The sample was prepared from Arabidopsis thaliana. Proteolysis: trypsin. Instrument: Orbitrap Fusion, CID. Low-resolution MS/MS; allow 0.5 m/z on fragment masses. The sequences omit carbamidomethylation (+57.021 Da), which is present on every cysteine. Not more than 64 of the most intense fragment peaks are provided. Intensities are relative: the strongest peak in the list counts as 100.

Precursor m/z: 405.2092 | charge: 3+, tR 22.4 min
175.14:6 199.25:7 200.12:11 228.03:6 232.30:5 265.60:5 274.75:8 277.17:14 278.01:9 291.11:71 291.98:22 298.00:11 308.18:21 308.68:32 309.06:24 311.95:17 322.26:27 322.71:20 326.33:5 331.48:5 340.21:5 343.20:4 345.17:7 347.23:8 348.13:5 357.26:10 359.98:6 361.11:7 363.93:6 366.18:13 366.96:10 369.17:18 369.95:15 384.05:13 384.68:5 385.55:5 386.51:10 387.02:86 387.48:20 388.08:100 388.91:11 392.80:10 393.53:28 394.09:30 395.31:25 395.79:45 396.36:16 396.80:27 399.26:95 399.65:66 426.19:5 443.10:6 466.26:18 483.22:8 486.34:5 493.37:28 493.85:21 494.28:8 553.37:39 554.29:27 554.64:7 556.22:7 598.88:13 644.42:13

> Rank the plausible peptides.
#1 QPHQGISAYGR	0.99

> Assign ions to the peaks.
prec-H2O+++	399.26
y5	553.37
y4	466.26
y5++	277.17
b5++	274.75
b3-H2O	345.17
y1	175.14
y2	232.30
b6++	331.48

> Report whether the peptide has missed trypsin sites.
The peptide contains none.

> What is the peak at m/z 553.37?
mz=553.37; ion=y5; description=the last 5 residues (SAYGR), charge 1+